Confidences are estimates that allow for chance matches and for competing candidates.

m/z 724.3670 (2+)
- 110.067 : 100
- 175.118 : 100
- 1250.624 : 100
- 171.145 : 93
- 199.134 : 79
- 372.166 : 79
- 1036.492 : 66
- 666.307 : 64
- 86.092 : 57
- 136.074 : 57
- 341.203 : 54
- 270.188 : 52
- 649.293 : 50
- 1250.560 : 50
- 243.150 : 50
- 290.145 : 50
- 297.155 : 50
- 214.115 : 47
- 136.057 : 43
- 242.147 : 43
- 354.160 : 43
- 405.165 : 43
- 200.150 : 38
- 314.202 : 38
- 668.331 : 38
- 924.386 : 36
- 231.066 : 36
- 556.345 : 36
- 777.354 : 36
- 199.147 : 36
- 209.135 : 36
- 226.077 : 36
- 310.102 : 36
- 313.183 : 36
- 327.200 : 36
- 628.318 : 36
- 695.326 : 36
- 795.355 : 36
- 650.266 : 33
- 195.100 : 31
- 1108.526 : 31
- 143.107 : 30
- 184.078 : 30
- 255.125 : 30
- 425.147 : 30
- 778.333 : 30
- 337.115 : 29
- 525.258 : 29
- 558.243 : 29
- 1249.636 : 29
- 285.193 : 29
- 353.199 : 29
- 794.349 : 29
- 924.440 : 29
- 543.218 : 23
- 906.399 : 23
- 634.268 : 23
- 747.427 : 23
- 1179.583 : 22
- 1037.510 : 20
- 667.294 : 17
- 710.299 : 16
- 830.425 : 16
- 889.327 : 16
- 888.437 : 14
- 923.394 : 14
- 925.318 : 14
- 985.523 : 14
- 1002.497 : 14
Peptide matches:
* VVAAAIEQNFDDR	90%
Modifications: none; Theoretical neutral mass: 1446.7103 Da; Error: +6.3 ppm; Matched intensity: 12%; Bond coverage: 6 of 12; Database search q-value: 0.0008; Protein match: Proline--tRNA ligase (proS, A6T4Z7); Order not shown by the fragments: A3-I6, Q8-F10
Annotation: y1 175.118, b2 199.147, y2 290.145, y3 405.165, y12-NH3²⁺ 666.307, y6 794.349, y7 923.394

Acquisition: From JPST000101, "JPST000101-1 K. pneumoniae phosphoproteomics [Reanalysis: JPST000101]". Sample: Klebsiella pneumoniae. Conditions of this sample: extract: phosphopeptide enrichment. Protein cleavage by trypsin. The mass spectrometer was TripleTOF 5600.